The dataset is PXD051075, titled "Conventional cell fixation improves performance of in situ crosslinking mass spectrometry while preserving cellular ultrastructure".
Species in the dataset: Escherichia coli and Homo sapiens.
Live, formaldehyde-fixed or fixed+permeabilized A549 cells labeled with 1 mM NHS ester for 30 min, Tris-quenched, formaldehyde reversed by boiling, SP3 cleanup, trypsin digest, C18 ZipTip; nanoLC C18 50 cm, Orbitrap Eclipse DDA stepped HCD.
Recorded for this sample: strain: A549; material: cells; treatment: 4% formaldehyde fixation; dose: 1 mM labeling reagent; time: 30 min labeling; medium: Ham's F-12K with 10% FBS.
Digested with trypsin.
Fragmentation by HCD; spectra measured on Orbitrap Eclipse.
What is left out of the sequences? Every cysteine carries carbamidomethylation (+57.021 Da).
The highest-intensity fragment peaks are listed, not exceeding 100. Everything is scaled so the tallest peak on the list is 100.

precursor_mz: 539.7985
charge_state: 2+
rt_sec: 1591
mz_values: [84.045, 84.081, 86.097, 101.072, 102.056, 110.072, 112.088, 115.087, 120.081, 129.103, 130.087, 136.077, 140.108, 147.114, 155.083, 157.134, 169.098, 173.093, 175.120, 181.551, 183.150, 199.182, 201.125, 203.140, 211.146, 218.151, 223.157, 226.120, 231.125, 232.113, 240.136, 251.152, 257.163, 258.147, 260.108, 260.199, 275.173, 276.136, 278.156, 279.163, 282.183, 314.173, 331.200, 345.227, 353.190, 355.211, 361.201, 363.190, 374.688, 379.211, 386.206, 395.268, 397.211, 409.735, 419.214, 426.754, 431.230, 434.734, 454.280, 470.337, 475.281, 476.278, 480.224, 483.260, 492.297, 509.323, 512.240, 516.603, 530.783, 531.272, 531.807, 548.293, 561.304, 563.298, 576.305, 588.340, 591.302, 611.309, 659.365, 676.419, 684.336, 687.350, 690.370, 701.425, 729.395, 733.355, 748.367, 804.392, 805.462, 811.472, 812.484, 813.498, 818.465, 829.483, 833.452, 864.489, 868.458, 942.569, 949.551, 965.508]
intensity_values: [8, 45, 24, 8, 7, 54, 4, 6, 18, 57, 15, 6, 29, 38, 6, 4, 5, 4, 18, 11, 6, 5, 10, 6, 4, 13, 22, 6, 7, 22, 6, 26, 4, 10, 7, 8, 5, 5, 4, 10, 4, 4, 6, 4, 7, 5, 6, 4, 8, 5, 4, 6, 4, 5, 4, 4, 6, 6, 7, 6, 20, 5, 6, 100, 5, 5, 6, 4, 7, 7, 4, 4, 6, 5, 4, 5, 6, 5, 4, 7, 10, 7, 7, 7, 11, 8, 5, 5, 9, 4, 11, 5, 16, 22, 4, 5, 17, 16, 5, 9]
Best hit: LPK[Propionyl]DDVHAK
How sure: 90%
Modifications: propionylation on K3
Mass error: +0.5 ppm
Bonds covered: 7 of 8
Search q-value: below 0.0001
Source protein: DNA-dependent protein kinase catalytic subunit (PRKDC, P78527)
Location: 1884-1892
Protein's organism: Homo sapiens
Measured neutral mass: 1077.582 Da
Residues whose order the peaks leave open: none
Peak labels: 84.08 (immonium K-NH3) | 86.10 (immonium L/I) | 110.07 (immonium H) | 129.10 (y1-H2O+) | 130.09 (y1-NH3+) | 147.11 (y1+) | 183.15 (a2+) | 201.13 (y2-NH3+) | 211.15 (b2+) | 218.15 (y2+) | 355.21 (y3+) | 395.27 (b3+) | 397.21 (int PK[Propionyl]D) | 431.23 (b7++) | 434.73 (y7++) | 454.28 (y4+) | 483.26 (y8++) | 512.24 (int PK[Propionyl]DD) | 611.31 (int PK[Propionyl]DDV) | 684.34 (y6+) | 748.37 (int PK[Propionyl]DDVH) | 868.46 (y7+) | 965.51 (y8+)